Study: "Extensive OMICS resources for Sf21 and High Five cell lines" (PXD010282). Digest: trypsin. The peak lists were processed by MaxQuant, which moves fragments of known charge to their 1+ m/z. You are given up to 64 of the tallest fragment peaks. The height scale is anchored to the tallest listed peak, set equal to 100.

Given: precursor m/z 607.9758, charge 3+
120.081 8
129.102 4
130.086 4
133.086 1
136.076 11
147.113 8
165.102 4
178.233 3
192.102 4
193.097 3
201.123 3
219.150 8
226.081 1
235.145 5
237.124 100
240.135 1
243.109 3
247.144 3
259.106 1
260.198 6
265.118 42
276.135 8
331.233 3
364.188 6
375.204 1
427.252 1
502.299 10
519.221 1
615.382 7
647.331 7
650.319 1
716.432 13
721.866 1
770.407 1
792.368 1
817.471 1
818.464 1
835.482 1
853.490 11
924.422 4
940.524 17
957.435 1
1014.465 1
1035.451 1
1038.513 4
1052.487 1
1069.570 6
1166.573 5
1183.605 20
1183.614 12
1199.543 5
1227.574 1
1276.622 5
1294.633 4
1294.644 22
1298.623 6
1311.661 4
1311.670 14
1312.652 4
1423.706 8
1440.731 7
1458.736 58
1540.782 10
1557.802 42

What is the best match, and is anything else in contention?
#1 TYVFQNESHTLGNALK 99%

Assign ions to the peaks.
147.113	y1
260.198	y2
331.233	y3
502.299	y5
615.382	y6
716.432	y7
853.490	y8
427.252	y8²⁺
940.524	y9
1069.570	y10
1183.605	y11
1311.661	y12
1458.736	y13
1557.802	y14
265.118	b2
364.188	b3
129.102	y1-H2O
130.086	y1-NH3
835.482	y8-H2O
1166.573	y11-NH3
1294.633	y12-NH3
647.331	y12-H2O²⁺
1440.731	y13-H2O
1540.782	y14-NH3
770.407	y14-H2O²⁺
237.124	a2
219.150	int VF-CO
243.109	int QN
247.144	int VF
276.135	int FQ
375.204	int VFQ
519.221	int FQNE
120.081	immonium F
136.076	immonium Y
1312.652	y12 isotope